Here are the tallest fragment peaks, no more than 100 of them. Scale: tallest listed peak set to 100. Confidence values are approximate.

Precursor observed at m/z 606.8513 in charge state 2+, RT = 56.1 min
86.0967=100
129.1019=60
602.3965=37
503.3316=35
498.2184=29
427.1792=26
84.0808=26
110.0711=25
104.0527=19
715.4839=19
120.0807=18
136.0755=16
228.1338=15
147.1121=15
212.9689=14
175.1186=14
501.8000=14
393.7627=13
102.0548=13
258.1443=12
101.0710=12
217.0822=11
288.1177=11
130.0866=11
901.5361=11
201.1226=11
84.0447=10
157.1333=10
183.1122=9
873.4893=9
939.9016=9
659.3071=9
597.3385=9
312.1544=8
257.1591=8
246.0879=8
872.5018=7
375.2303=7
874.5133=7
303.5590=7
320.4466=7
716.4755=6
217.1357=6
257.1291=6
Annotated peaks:
- y1 +K, 147.1121
- y4 +SLR, 503.3316
- y5 +V, 602.3965
- y6 +L, 715.4839
- y7++ +A, 393.7627
- y8 +D, 901.5361
- y9++ +T, 501.8000
- b3 +[Gln->pyro-Glu]-QVT, 312.1544
- b4 +D, 427.1792
- b5 +A, 498.2184
- y1-H2O, 129.1019
- y1-NH3, 130.0866
- a1, 84.0447
- a2, 183.1122
- int(VT), 201.1226
- int(TD), 217.0822
- int(TDA), 288.1177
- Imm-K-NH3, 84.0808
- Imm-L/I, 86.0967
- Imm-Q, 101.0710
Hits: {"[Gln->pyro-Glu]-QVTDALVSLRK": 0.99}
PTMs: cyclisation to pyroglutamate on the N-terminus
Elemental formula: C53H93N15O17
Error: +0.5 ppm
Share of listed intensity explained: 64%
Species: Bos taurus
Neutral mass: 1211.688 Da
Order not fixed by the main ion series: Q1-V2, S8-R10

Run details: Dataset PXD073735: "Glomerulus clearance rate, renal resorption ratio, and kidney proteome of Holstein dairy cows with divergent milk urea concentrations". Organism of origin: Bos taurus. Conditions of this sample: strain: German Holstein; material: kidney cortex and medulla; medium: total mixed ration, 15% crude protein. Digestion enzyme: trypsin. The measurements were made on Q Exactive HF.